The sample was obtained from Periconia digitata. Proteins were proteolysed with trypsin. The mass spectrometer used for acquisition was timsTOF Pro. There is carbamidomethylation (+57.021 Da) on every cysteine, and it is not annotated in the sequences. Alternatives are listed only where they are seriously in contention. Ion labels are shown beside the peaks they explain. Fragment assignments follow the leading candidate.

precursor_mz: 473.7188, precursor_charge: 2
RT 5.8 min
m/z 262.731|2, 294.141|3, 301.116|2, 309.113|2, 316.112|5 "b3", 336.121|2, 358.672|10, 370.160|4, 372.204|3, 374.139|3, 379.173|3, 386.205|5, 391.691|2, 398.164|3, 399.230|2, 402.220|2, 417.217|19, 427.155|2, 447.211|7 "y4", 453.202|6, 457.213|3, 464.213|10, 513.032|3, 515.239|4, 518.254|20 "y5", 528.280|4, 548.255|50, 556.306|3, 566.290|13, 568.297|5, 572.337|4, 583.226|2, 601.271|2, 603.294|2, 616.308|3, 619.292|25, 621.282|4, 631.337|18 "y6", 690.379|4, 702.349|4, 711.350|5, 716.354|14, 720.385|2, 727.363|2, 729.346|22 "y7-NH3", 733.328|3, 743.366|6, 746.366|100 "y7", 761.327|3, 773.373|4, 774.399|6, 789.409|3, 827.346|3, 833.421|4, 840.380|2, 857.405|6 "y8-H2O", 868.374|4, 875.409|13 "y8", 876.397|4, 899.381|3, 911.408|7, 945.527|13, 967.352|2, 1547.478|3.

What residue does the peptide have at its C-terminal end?
Lysine, i.e. K.

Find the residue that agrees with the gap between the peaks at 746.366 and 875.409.
The residue mass of glutamate (E) is 129.043, which matches the gap of 129.043.

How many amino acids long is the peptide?
Residues: 9.

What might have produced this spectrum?
AEDLANDAK (high, 99%)

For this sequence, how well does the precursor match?
We calculate m/z 473.7274, so the error is -18.3 ppm.